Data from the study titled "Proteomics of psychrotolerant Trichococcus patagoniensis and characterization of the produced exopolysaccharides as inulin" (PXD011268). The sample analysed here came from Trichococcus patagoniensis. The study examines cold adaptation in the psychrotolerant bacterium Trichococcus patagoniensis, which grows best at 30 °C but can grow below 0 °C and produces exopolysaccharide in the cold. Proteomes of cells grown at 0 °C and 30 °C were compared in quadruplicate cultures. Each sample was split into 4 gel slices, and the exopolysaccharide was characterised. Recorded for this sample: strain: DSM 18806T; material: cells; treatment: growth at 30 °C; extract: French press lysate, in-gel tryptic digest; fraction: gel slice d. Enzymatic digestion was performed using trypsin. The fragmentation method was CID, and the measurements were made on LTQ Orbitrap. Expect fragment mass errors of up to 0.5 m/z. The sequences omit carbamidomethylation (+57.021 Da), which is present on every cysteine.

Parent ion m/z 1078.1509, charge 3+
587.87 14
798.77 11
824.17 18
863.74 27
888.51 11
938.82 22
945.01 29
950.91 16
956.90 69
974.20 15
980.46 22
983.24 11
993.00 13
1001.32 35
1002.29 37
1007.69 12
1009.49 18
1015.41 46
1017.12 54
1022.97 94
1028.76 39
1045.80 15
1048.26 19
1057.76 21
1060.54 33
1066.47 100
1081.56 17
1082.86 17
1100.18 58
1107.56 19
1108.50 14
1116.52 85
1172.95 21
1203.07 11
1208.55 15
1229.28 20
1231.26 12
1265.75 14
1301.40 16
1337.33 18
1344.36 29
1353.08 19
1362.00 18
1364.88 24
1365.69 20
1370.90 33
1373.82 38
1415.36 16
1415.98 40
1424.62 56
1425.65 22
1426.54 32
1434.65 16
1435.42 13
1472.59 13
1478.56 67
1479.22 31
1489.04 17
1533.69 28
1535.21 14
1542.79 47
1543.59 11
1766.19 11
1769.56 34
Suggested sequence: VATITTDDAIVEDYSATESEQEQEDKSEE [strong]
Modifications: none
Precursor error: +11.1 ppm
Matched intensity: 45%
Protein match: Protein translocase subunit yajC (C8U37_1339, A0A2T5I810)
Protein's organism: Trichococcus patagoniensis
Precursor neutral mass: 3231.431 Da
Stretches of unproven order: V1-I4, T6-D7, Y14-E18, S19-Q21, E22-D25, K26-S27
Identified fragments: y8 993.00; y11 1337.33; y16(2+) 945.01; y17(2+) 1002.29; y18(2+) 1066.47; y19(2+) 1116.52; y20(2+) 1172.95; y21(2+) 1208.55; y22(2+) 1265.75; y24(2+) 1373.82; y25(2+) 1424.62; b10 1001.32; b11 1100.18; b12 1229.28; b13 1344.36; b25(2+) 1370.90; b27(2+) 1478.56; b28(2+) 1542.79; y18-H2O(2+) 1057.76; y24-H2O(2+) 1364.88; b16-H2O(2+) 824.17; b25-H2O(2+) 1362.00